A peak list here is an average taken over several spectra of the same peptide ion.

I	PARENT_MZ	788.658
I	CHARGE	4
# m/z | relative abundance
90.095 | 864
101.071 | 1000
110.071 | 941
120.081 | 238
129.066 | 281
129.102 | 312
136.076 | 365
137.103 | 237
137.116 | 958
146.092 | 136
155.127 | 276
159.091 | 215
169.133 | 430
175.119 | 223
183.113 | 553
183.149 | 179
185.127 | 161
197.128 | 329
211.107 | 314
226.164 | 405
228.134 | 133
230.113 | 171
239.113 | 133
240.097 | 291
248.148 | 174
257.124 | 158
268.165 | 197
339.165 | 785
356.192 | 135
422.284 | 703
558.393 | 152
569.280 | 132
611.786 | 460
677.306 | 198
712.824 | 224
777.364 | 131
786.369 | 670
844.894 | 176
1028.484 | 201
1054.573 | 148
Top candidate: QVQQPVMDRYQQHGMAPLTQEQK[Label:13C(6)15N(2)]PVAK[Label:13C(6)15N(2)] - tentative
Fragment matches: a1 at 101.071 | immonium H at 110.071 | immonium Y at 136.076 | y1-H2O at 137.116 | y1 at 155.127 | b2-NH3 at 211.107 | y2 at 226.164 | b2 at 228.134 | PVA internal at 268.165 | b3-NH3 at 339.165 | b3 at 356.192 | y4 at 422.284 | y5 at 558.393

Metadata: The sample was prepared from Escherichia coli. How were the ions fragmented? By HCD.